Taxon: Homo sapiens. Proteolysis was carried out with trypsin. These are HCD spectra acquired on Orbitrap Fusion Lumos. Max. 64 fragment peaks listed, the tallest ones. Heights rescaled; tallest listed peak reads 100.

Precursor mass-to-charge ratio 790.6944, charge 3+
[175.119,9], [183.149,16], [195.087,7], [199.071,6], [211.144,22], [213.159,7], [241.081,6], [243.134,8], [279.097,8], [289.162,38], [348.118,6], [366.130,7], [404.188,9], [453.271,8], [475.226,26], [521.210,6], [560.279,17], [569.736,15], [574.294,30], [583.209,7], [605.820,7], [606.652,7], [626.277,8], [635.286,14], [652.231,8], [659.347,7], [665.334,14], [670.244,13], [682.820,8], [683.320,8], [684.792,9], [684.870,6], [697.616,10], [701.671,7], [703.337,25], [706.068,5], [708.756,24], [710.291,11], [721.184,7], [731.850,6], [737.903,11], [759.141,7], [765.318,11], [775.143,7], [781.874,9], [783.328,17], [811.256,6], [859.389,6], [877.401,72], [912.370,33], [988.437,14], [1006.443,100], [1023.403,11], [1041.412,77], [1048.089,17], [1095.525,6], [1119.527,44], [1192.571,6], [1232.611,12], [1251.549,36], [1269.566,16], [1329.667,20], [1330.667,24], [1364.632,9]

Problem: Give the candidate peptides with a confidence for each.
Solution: GHDEGSSLEEPLIESSEVADNR, 99%

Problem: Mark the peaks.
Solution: 175.119: y1, 289.162: y2, 404.188: y3, 475.226: y4, 574.294: y5, 703.337: y6, 877.401: y8, 1006.443: y9, 1119.527: y10, 1232.611: y11, 1329.667: y12, 665.334: y12++, 195.087: b2, 583.209: b6, 670.244: b7, 783.328: b8, 912.370: b9, 1041.412: b10, 521.210: b10++, 569.736: b11++, 1251.549: b12, 626.277: b12++, 1364.632: b13, 682.820: b13++, 859.389: y8-H2O, 988.437: y9-H2O, 652.231: b7-H2O, 765.318: b8-H2O, 1023.403: b10-H2O, 183.149: int PL-CO, 211.144: int PL, 243.134: int LE, 453.271: int EPLI, 683.320: b13++ 13C, 1330.667: y12 13C